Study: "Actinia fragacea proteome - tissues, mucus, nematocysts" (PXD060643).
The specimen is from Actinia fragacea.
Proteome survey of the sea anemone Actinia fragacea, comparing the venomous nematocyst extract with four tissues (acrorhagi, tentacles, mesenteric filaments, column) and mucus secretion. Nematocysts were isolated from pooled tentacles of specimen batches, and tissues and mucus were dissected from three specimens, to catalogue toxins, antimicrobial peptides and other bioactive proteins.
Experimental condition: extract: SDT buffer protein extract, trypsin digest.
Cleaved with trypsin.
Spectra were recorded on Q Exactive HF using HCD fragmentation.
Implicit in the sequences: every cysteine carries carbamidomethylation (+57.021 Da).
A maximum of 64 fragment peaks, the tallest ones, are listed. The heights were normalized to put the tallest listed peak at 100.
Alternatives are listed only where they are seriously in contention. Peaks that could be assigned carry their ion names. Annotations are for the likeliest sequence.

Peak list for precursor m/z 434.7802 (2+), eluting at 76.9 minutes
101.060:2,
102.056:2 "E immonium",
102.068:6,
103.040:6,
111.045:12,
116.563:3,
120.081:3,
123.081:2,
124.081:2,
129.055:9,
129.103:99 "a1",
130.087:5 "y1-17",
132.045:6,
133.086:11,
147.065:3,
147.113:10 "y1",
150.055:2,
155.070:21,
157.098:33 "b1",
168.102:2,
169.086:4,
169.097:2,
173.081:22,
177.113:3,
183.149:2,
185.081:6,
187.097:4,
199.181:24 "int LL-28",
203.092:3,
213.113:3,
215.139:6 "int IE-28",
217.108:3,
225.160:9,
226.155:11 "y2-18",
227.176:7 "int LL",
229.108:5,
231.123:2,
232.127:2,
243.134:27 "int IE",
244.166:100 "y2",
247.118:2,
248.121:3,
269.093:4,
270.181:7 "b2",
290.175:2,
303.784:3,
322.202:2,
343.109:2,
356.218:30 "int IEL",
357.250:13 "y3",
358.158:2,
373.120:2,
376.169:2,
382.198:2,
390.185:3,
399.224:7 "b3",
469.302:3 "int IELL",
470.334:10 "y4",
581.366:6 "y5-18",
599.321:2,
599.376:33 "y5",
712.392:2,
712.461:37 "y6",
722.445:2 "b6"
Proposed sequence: (carb)-IIELLPK [85%]
Elemental formula: C41H73N9O11
Matched intensity: 71%
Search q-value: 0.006
Measured neutral mass: 867.546 Da